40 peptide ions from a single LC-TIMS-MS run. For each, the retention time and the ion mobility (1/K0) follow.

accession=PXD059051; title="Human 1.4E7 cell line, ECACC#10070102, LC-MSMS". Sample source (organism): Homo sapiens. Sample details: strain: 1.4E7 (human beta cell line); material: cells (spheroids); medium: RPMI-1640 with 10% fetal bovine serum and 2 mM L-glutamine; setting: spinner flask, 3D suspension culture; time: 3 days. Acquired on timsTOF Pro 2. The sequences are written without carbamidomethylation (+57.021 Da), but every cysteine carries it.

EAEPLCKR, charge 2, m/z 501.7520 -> 1/K0 0.823, RT 5.6 min
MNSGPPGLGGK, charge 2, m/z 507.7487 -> 1/K0 0.812, RT 11.2 min
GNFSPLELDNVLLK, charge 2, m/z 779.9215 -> 1/K0 1.041, RT 40.0 min
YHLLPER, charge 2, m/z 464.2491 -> 1/K0 0.808, RT 14.7 min
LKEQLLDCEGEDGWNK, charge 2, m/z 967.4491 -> 1/K0 1.140, RT 21.6 min
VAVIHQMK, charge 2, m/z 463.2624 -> 1/K0 0.829, RT 8.4 min
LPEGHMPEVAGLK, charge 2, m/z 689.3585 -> 1/K0 1.011, RT 21.3 min
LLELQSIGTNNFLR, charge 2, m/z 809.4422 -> 1/K0 1.030, RT 36.9 min
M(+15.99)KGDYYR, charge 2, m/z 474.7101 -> 1/K0 0.799, RT 5.2 min
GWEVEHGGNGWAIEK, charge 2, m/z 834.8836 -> 1/K0 1.076, RT 23.9 min
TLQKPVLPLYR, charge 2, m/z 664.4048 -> 1/K0 0.978, RT 24.2 min
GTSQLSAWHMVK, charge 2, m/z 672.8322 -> 1/K0 1.003, RT 20.9 min
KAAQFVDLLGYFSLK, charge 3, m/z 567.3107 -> 1/K0 0.825, RT 41.8 min
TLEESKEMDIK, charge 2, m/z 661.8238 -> 1/K0 0.969, RT 11.8 min
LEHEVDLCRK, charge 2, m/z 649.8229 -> 1/K0 0.940, RT 8.5 min
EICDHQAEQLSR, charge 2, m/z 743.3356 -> 1/K0 0.987, RT 9.1 min
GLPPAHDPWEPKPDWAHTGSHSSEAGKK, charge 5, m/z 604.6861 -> 1/K0 0.868, RT 15.5 min
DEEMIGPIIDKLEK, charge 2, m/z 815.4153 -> 1/K0 1.075, RT 35.0 min
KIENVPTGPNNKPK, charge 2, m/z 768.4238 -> 1/K0 0.984, RT 6.7 min
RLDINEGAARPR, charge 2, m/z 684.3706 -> 1/K0 0.975, RT 9.3 min
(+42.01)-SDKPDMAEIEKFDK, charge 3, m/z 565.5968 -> 1/K0 0.856, RT 24.4 min
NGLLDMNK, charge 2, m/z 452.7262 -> 1/K0 0.774, RT 19.2 min
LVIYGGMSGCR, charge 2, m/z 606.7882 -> 1/K0 0.897, RT 21.7 min
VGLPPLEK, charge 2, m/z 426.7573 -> 1/K0 0.763, RT 21.3 min
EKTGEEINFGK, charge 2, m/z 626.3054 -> 1/K0 0.901, RT 11.9 min
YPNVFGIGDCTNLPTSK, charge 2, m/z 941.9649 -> 1/K0 1.123, RT 33.4 min
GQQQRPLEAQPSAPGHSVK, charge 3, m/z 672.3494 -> 1/K0 0.941, RT 7.9 min
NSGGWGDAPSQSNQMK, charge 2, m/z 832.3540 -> 1/K0 1.016, RT 13.0 min
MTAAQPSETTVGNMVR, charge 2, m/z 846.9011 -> 1/K0 1.056, RT 19.5 min
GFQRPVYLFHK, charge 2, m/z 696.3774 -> 1/K0 0.987, RT 19.8 min
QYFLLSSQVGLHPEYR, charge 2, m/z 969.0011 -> 1/K0 1.211, RT 32.1 min
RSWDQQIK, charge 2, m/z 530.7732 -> 1/K0 0.846, RT 9.9 min
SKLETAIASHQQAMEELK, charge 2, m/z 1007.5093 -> 1/K0 1.202, RT 20.1 min
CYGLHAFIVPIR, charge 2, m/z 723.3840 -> 1/K0 1.034, RT 32.5 min
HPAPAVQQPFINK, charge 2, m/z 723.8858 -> 1/K0 1.000, RT 15.4 min
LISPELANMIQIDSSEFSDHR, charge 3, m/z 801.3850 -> 1/K0 1.012, RT 38.8 min
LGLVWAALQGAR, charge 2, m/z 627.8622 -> 1/K0 0.917, RT 37.9 min
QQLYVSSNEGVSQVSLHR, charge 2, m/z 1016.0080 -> 1/K0 1.236, RT 20.4 min
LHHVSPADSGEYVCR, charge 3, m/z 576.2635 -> 1/K0 0.814, RT 9.9 min
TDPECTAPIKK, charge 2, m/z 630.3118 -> 1/K0 0.915, RT 7.3 min